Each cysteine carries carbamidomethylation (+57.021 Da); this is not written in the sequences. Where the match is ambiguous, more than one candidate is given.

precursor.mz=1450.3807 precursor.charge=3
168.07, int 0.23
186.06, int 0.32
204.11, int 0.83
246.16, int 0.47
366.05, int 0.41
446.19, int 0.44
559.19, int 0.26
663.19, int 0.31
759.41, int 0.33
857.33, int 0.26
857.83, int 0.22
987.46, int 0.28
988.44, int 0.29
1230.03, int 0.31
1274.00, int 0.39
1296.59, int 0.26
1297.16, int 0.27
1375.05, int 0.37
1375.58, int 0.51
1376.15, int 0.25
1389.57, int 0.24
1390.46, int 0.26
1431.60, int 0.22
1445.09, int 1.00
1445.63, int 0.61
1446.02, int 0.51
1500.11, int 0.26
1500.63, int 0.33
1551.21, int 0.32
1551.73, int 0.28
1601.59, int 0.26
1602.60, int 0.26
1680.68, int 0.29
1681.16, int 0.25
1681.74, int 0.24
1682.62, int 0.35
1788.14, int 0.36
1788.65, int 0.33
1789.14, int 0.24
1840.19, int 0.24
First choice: ALYDAELSQMQTHISDTSVVLSMDNNRNLDLDSIIAEVK
How sure: 0.90
PTMs: none
Elemental formula: C184H302N50O67S2
Error: -0.0 ppm
Intensity explained: 37%
Bond coverage: 12 of 38
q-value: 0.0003
Observed mass: 4348.120 Da
Residues the ladder does not order: A1-E6, L7-T12, S15-D16, T17-D24, N26-D30, L31-D32, S33-I34, A36-E37, V38-K39
Annotation:
246.16,y_2
446.19,y_4
559.19,y_5
759.41,y_7
987.46,y_9
857.83,y_15^2
1274.00,y_23^2
1375.05,y_25^2
1431.60,y_26^2
1500.11,y_27^2
1230.03,y_33^3
663.19,b_6
1601.59,b_14
1375.58,b_25^2
168.07,b_2-17
1602.60,b_14 iso1

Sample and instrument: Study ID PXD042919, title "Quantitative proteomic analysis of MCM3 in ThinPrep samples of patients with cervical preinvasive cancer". Sample: Homo sapiens. Sample conditions: material: cervical cytology cells (ThinPrep liquid-based sample); method: Orbitrap Fusion Lumos, DDA. Digestion of the proteins employed trypsin. Expect fragment mass errors of up to 0.5 m/z.